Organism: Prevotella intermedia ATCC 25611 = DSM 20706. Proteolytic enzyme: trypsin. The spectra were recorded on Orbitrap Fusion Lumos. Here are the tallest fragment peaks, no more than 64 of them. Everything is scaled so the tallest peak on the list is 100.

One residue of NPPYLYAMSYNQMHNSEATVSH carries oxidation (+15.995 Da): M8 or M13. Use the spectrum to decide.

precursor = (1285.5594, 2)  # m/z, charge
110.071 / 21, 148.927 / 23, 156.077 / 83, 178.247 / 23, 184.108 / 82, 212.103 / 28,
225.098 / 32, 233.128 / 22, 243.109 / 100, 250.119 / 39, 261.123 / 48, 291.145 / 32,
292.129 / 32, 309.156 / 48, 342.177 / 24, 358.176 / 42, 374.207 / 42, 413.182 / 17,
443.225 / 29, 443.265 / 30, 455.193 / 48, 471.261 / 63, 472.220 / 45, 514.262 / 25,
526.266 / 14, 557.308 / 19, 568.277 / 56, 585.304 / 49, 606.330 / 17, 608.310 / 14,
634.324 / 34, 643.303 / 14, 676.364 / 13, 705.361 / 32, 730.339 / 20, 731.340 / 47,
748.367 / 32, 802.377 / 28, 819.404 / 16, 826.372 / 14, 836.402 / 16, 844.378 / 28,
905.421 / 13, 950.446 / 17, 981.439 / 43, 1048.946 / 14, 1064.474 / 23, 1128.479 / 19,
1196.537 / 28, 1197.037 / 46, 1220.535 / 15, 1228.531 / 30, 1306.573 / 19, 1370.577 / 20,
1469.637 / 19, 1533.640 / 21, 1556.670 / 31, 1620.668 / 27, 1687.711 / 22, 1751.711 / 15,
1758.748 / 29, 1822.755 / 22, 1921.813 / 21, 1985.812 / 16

M13 fits y12 at 1370.577, y13 at 1533.640 and y14 at 1620.668; the alternative, M8, fails to. Localized to M13: NPPYLYAMSYNQM(ox)HNSEATVSH.

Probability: 0.99
Ion assignments: {"110.071": "Imm-H", "156.077": "y1", "184.108": "a2", "212.103": "b2", "225.098": "y2-H2O", "233.128": "PY-CO internal", "243.109": "y2", "261.123": "PY internal", "291.145": "b3-H2O", "292.129": "b3-NH3", "309.156": "b3", "342.177": "y3", "358.176": "PPY internal", "374.207": "PYL internal", "443.225": "y4", "455.193": "b4-NH3", "471.261": "PPYL internal", "472.220": "b4", "514.262": "y5", "557.308": "a5", "568.277": "b5-NH3", "585.304": "b5", "608.310": "PYLYA internal", "634.324": "PPYLY internal", "643.303": "y6", "705.361": "PPYLYA internal", "730.339": "y7", "731.340": "b6-NH3", "748.367": "b6", "802.377": "b7-NH3", "819.404": "b7", "826.372": "y8-H2O", "844.378": "y8", "950.446": "b8", "981.439": "y9", "1064.474": "y10-CH4SO", "1128.479": "y10", "1196.537": "y21-CH4SO(2+)", "1197.037": "y21-CH4SO(2+) isotope", "1228.531": "y21(2+)", "1306.573": "y12-CH4SO", "1370.577": "y12", "1469.637": "y13-CH4SO", "1533.640": "y13", "1556.670": "y14-CH4SO", "1620.668": "y14", "1687.711": "y15-CH4SO", "1751.711": "y15", "1758.748": "y16-CH4SO", "1822.755": "y16", "1921.813": "y17-CH4SO", "1985.812": "y17"}